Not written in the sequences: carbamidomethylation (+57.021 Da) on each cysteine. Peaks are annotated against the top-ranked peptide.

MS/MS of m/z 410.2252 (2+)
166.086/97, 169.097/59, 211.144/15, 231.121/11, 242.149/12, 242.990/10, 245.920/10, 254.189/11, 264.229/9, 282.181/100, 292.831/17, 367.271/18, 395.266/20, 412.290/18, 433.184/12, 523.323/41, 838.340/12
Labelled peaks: 166.086 y1; 169.097 internal PA; 211.144 b2; 242.149 internal LQ; 254.189 a3; 282.181 b3; 367.271 a4; 395.266 b4; 523.323 b5
Match: LPALQMF [98%]
Formula: C39H62N8O9S; Calculated mass: 818.4360 Da; Precursor mass error: -0.2 ppm; Matched intensity: 79%; Bonds covered: 5 of 6; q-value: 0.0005; From protein: 55 kDa erythrocyte membrane protein (MPP1, Q00013); Precursor neutral mass: 818.436 Da

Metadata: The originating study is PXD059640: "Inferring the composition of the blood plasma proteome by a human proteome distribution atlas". The sample material stems from Homo sapiens. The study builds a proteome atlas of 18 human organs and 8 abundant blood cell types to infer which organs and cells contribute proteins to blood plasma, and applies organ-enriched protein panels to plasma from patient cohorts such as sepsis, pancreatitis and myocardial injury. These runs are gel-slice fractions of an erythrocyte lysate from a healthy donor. The proteins were cleaved with trypsin. Precursors were fragmented using HCD; instrument: Q Exactive.